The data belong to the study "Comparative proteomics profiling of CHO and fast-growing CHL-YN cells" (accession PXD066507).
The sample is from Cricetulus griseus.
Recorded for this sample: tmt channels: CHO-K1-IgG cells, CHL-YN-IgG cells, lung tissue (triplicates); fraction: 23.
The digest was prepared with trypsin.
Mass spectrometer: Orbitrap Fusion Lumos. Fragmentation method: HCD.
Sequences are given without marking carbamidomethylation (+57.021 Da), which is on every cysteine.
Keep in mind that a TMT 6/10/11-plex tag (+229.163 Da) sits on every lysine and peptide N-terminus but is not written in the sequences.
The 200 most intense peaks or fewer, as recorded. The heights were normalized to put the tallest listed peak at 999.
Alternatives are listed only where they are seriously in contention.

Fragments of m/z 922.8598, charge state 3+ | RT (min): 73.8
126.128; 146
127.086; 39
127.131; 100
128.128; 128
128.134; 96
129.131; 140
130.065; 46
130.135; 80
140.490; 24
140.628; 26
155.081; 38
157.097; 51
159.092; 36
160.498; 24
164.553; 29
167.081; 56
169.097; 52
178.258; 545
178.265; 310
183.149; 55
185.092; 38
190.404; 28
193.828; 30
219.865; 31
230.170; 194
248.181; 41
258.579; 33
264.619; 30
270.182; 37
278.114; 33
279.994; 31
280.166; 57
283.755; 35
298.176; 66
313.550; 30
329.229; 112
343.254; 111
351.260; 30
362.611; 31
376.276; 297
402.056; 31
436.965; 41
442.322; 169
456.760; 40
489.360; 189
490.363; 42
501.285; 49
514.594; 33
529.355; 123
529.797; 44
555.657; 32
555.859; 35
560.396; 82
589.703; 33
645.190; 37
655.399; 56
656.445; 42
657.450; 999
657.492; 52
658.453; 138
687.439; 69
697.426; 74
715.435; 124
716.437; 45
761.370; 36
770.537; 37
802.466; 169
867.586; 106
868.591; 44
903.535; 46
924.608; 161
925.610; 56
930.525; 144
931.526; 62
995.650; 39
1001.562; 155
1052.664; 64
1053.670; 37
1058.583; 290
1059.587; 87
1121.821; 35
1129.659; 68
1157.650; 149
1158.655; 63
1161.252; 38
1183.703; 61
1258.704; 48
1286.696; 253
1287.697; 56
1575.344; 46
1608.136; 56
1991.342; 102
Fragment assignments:
376.28  y1 +K
489.36  y2 +I
560.40  y3 +A
657.45  y4 +P
329.23  y4++
770.54  y5 +I
867.59  y6 +P
924.61  y7 +G
995.65  y8 +A
1052.66  y9 +G
1183.70  y10 +M
343.25  b1 +I
442.32  b2 +V
529.36  b3 +S
715.44  b4 +W
802.47  b5 +S
930.53  b6 +Q
1001.56  b7 +A
1058.58  b8 +G
1157.65  b9 +V
1286.70  b10 +E
697.43  b4-H2O
687.44  a4
1129.66  a9
1258.70  a10
127.09  int(GP-CO)
155.08  int(GP)
157.10  int(GV)
167.08  int(PS-H2O)
169.10  int(PA)
185.09  int(PS)
280.17  int(PSI-H2O)
298.18  int(PSI)
159.09  imm. W
230.17  cleaved tag
126.13  reporter
127.13  reporter
128.13  reporter
128.13  reporter
129.13  reporter
130.14  reporter
490.36  y2 isotope
658.45  y4 isotope
716.44  b4 isotope
868.59  y6 isotope
925.61  y7 isotope
931.53  b6 isotope
1053.67  y9 isotope
1059.59  b8 isotope
1158.66  b9 isotope
1287.70  b10 isotope
Proposed peptide: IVSWSQAGVEPSIMGAGPIPAIK [secure]
Precursor error: +0.7 ppm
Cleavages seen: 20 of 22
Source protein: Acetyl-CoA acetyltransferase, cytosolic (LOC100760000, G3HGP4)
Residues: 280-302
Precursor neutral mass: 2765.558 Da